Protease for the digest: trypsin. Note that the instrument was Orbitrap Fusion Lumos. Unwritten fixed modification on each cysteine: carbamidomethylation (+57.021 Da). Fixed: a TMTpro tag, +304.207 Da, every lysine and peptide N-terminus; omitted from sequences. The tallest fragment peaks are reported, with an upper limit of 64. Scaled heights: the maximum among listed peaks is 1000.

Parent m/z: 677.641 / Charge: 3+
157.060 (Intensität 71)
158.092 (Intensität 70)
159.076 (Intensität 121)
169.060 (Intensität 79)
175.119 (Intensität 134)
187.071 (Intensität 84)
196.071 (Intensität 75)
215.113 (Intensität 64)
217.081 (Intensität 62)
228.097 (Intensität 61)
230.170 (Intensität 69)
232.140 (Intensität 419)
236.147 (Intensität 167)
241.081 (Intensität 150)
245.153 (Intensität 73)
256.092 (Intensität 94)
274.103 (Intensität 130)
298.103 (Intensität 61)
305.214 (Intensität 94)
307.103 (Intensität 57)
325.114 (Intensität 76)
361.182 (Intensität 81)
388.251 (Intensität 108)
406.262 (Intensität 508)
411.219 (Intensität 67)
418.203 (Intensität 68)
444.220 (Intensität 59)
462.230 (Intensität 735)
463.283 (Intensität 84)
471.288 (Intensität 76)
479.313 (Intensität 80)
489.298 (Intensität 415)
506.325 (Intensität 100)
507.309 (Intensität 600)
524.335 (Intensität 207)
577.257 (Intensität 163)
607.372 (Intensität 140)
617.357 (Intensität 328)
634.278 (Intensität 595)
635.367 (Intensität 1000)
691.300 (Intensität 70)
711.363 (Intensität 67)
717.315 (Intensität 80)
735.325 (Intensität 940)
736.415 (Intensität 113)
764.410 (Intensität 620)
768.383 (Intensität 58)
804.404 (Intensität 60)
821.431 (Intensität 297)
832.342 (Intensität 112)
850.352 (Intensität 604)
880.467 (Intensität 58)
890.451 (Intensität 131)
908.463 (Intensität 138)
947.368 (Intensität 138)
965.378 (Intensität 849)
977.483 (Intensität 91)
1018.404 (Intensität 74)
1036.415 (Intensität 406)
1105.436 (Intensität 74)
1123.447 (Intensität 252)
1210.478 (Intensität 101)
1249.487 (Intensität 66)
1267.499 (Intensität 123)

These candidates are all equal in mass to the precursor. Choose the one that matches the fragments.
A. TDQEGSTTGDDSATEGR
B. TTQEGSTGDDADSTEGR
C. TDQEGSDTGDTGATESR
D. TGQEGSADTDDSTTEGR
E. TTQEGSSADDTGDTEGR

E: TTQEGSSADDTGDTEGR. b and y ions matched: 7 for A, 16 for B, 3 for C, 6 for D and 19 for E.

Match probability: 99%
Fragment annotation: b3 635.367, y7 735.325, y9 965.378, y4 462.230, b4 764.410, y8 850.352, b2 507.309, y6 634.278, b1 406.262, y2 232.140, b2-H2O 489.298, y10 1036.415, b3-H2O 617.357, b5 821.431, y11 1123.447, y5 577.257, a3 607.372, b6 908.463, y9-H2O 947.368, y1 175.119, b6-H2O 890.451, int EGS 274.103, y13 1267.499, int SA 159.076, a4 736.415, y8-H2O 832.342, y12 1210.478, whole tag 305.214, int EGS-H2O 256.092, b7-H2O 977.483, int EG 187.071, y3 361.182, a2 479.313, y7-H2O 717.315, int EG-H2O 169.060, y10-H2O 1018.404, y11-H2O 1105.436, y1-NH3 158.092, y13-H2O 1249.487, y2-NH3 215.113, int DT 217.081, b5-NH3 804.404, y4-H2O 444.220, a6 880.467